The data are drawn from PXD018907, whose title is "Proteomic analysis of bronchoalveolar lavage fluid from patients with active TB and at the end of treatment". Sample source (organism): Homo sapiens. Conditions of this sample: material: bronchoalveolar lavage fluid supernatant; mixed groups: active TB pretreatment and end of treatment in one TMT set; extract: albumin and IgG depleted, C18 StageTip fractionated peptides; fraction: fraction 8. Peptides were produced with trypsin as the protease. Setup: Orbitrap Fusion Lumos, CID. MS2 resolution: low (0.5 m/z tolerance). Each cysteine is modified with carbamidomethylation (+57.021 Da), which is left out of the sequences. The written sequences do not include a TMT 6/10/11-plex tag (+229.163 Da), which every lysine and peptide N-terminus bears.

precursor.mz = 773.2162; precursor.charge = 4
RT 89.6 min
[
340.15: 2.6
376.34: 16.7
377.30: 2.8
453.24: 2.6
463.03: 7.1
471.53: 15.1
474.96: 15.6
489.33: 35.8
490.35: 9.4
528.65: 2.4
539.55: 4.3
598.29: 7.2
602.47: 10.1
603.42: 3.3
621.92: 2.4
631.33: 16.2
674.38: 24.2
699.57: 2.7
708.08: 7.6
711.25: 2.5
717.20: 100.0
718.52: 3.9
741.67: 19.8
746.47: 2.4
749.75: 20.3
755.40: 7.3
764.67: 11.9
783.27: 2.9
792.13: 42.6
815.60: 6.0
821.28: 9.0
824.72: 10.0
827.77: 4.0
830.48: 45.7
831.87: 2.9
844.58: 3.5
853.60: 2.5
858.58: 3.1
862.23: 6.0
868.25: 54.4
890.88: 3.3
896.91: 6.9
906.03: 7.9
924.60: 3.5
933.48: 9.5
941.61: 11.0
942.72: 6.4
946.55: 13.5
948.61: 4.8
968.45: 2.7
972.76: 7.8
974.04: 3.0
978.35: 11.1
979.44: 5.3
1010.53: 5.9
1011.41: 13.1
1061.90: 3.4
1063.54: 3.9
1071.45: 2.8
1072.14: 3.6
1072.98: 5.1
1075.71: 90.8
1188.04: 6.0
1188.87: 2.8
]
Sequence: KVFDEFKPLVEEPQNLIK
Chance of being right: 99%
Modified residues: only the fixed ones | Chemical formula: C134[13C]16H241N27[15N]4O37 | Matched intensity: 54% | Bond coverage: 9 of 17 | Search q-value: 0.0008 | From protein: Albumin (ALB, P02768) | Location: 396-413 | Protein's organism: Homo sapiens | Peptide ends: one end was not made by the enzyme | Stretches of unproven order: K1-D4, E5-F6, K7-V10, Q14-N15
Labelled peaks:
y1 376.34
y2 489.33
y3 602.47
y5 844.58
y6 941.61
y12^2 933.48
b4 948.61
b4^2 474.96
b10^2 946.55
b10^3 631.33
b11^3 674.38
b12^3 717.20
b13^3 749.75
b15^3 830.48
b16^3 868.25
b3-H2O 815.60
y6^2 or y2-H2O 471.53
y1 isotope 377.30
y2 isotope 490.35
y3 isotope 603.42
y6 isotope 942.72